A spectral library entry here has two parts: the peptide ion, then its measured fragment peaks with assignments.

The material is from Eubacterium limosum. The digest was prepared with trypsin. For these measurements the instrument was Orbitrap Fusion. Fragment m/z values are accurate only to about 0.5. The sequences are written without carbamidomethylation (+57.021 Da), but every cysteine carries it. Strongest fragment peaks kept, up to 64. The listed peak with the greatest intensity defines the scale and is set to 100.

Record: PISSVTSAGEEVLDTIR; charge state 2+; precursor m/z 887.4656
<peaks>
389.24; 8 "y3"
466.27; 11 "b5-H2O"
484.43; 7 "b5"
504.53; 14
557.36; 8 "a6"
598.57; 12
599.66; 10
617.39; 15 "y5"
636.40; 9
654.54; 10
686.44; 8 "y13-H2O++"
707.60; 18
712.58; 11
716.47; 14 "y6"
722.71; 8
725.43; 20 "b8-H2O"
726.44; 9 "b8-H2O 13C"
743.51; 8 "b8"
744.88; 7
771.32; 10
772.17; 20
819.20; 11
827.92; 19
833.93; 7
845.54; 12 "y7"
847.47; 8
852.33; 13
853.49; 14
856.73; 16
862.38; 9
869.35; 19
875.76; 14
877.93; 9
878.73; 30 "prec-H2O++"
929.64; 7 "b10"
965.29; 18
974.53; 10 "y8"
984.82; 8
1013.97; 7
1031.57; 100 "y9"
1032.45; 26 "y9 13C"
1058.70; 8 "b11"
1080.39; 11
1102.67; 23 "y10"
1103.70; 14 "y10 13C"
1117.76; 12
1118.57; 22
1119.59; 11
1120.56; 8
1126.61; 7
1157.72; 11 "b12"
1189.64; 27 "y11"
1190.63; 16 "y11 13C"
1200.33; 9
1248.52; 9
1256.88; 11
1257.71; 9
1290.73; 82 "y12"
1291.71; 46 "y12 13C"
1385.67; 7 "b14"
1445.83; 9
1476.71; 10 "y14"
1563.85; 14 "y15"
1564.87; 7 "y15 13C"
</peaks>
Reliability: firm, 99%

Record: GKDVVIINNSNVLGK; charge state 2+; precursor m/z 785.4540
<peaks>
301.22; 5 "b3"
317.17; 10 "y3"
400.20; 14 "b4"
401.12; 6
499.26; 25 "b5"
500.18; 6 "b5 13C"
530.29; 5 "y5"
540.22; 4
584.31; 4 "a6"
585.43; 5
612.34; 21 "b6"
613.32; 12
617.32; 6 "y6"
654.65; 5
703.79; 8
715.39; 39
716.26; 5
725.46; 29 "b7"
726.43; 11 "b7 13C"
731.43; 12 "y7"
732.59; 20
733.32; 15
735.80; 5
736.88; 4
749.98; 100
750.80; 63
751.78; 7
754.24; 5
759.04; 10
759.98; 6
763.15; 7
763.84; 6
764.61; 9
767.30; 11
768.09; 11
769.31; 6
773.28; 4
775.28; 7
776.28; 5
776.89; 13
777.55; 10
828.44; 4 "y8-NH3"
838.11; 5
839.49; 5 "b8"
845.42; 55 "y8"
846.43; 14 "y8 13C"
953.49; 4 "b9"
958.44; 56 "y9"
959.37; 14 "y9 13C"
1023.50; 4 "b10-NH3"
1054.53; 5 "y10-NH3"
1071.54; 76 "y10"
1072.64; 30 "y10 13C"
1154.59; 4 "b11"
1170.63; 38 "y11"
1171.65; 13 "y11 13C"
1253.64; 22 "b12"
1254.65; 9 "b12 13C"
1269.64; 7 "y12"
1270.69; 5 "y12 13C"
1366.69; 30 "b13"
1367.67; 16 "b13 13C"
1384.72; 8 "y13"
1385.90; 6 "y13 13C"
</peaks>
Reliability: firm, 99%